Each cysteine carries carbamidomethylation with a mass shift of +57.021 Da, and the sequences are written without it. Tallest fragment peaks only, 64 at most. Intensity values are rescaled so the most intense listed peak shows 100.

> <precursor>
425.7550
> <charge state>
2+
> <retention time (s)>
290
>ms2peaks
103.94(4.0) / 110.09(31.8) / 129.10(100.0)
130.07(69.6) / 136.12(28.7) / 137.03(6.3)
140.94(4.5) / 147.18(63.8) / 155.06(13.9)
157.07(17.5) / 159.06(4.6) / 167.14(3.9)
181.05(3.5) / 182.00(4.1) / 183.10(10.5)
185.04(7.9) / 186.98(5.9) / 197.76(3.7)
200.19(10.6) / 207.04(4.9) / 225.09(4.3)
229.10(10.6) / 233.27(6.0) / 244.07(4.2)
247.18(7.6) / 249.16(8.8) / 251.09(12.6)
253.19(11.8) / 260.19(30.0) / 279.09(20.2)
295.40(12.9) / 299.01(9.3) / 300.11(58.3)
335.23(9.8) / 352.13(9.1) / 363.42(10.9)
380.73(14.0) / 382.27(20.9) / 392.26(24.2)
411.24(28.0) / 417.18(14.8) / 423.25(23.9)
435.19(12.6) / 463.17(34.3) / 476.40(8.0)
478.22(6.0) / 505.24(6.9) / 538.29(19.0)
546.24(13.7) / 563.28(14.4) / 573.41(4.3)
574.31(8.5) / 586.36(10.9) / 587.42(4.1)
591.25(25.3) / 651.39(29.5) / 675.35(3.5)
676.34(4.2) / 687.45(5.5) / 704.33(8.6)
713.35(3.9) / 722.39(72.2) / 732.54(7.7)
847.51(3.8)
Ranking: {"KAIDYIK": "50%", "KALDYIK": "50%"}
Peaks accounted for (top candidate): 129.10 is y1-18, 722.39 is y6, 147.18 is y1, 260.19 is y2, 651.39 is y5, 136.12 is imm(Y), 411.24 is b4-17, 591.25 is b5, 423.25 is y3, 538.29 is y4, 563.28 is a5, 200.19 is b2, 183.10 is b2-17, 704.33 is b6, 574.31 is b5-17, 687.45 is b6-17, 573.41 is b5-18

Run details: The protein sample was treated with trypsin for digestion. Spectrometer: Orbitrap Fusion Lumos. The fragment scans are low resolution (about ±0.5 m/z).